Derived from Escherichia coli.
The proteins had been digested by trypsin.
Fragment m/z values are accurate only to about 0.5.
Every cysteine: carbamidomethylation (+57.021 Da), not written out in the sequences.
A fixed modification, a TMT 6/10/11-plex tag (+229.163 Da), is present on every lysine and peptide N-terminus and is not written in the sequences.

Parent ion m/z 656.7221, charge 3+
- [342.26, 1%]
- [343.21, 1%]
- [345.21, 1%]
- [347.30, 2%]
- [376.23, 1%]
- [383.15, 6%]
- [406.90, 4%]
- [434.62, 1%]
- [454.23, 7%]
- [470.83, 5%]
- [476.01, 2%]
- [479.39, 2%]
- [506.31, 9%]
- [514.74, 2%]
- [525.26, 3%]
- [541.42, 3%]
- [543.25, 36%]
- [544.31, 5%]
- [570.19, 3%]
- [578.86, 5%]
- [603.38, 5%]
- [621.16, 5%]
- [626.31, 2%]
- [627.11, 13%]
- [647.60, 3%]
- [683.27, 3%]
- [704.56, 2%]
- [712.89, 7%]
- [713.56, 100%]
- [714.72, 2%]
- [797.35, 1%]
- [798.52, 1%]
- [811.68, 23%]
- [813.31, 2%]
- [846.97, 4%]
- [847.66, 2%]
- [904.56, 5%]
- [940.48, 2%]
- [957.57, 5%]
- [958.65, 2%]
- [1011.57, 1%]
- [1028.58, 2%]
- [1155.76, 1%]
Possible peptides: {"LLNLEQAGKPVADAA": 0.99}
Modified residues: only the fixed ones; Molecular formula: C82[13C]8H152N20[15N]2O26; Mass error: -0.6 ppm; Protein: Outer membrane protein assembly factor BamC (bamC, P0A903); Residues: 178-192; Precursor neutral mass: 1967.144 Da
Matched peaks:
479.39	y8++
506.31	b7++
514.74	y9++
525.26	y6-H2O+
543.25	y6+
544.31	y6+ isotope
578.86	y10++
683.27	b4+
704.56	b9-H2O++
713.56	b9++
811.68	b11++
846.97	b12++
904.56	b13++
957.57	y8+
958.65	y8+ isotope
1011.57	b7+